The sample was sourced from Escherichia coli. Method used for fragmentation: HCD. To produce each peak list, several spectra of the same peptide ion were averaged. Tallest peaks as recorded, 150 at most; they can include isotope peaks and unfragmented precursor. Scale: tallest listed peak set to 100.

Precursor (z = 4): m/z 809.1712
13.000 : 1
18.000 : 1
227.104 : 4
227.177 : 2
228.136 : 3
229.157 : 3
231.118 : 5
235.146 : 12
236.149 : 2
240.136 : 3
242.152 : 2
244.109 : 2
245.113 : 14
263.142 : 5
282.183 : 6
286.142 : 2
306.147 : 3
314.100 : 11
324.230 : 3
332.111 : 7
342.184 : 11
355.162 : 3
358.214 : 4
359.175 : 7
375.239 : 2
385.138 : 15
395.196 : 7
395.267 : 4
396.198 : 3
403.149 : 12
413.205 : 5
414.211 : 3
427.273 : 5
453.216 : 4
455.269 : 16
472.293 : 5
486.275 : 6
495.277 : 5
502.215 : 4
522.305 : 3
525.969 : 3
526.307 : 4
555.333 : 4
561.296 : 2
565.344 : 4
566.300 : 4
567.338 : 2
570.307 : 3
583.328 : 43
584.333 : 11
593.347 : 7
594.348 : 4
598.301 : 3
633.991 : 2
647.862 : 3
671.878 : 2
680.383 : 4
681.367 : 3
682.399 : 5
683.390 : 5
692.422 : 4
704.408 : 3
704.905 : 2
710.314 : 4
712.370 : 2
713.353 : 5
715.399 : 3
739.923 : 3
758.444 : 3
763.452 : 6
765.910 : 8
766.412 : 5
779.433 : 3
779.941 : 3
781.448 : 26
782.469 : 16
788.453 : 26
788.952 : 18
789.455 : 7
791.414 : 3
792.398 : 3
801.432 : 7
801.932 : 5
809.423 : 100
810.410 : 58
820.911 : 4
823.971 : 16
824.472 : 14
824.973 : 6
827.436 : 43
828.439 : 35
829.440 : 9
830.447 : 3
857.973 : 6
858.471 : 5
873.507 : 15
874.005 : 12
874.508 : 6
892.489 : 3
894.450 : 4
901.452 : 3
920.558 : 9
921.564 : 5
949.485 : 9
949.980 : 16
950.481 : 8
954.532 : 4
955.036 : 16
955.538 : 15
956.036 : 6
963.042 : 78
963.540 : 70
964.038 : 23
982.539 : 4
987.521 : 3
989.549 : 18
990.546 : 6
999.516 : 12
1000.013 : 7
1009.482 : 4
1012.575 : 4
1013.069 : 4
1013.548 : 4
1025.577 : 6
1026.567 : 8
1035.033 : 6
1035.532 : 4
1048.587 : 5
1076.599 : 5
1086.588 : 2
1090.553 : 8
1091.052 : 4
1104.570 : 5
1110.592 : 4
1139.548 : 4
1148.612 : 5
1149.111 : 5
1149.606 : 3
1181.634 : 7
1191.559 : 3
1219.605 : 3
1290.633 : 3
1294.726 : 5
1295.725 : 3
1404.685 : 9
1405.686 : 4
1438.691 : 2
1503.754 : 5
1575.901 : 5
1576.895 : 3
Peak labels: 229.157 [y2-NH3], 306.147 [b3], 525.969 [y14+++], 526.307 [y14+++ iso1], 565.344 [y4], 647.862 [y11++], 680.383 [y5], 704.408 [y12++], 704.905 [y12++ iso1], 710.314 [b7-H2O], 739.923 [y13++], 788.453 [y14++], 788.952 [y14++ iso1], 789.455 [y14++ iso2], 823.971 [y15++], 824.472 [y15++ iso1], 824.973 [y15++ iso2], 873.507 [y16++], 874.005 [y16++ iso1], 874.508 [y16++ iso2], 955.036 [y17++], 955.538 [y17++ iso1], 956.036 [y17++ iso2], 982.539 [y8], 1076.599 [y19++], 1110.592 [y9], 1139.548 [b12], 1148.612 [y21++], 1149.111 [y21++ iso1], 1149.606 [y21++ iso2], 1181.634 [y10], 1294.726 [y11], 1295.725 [y11 iso1], 1575.901 [y14], 1576.895 [y14 iso1]
Possible peptides:
1) FASYGTTPLGSGWYVAPAILAQSSKDRYVK (99%)
Elemental formula: C150H225N37O43; Calculated monoisotopic mass: 3232.6557 Da; Bond coverage: 16 of 29; Order not fixed by the main ion series: F1-S3, Y4-L9, G10-S11, S23-K25, R27-K30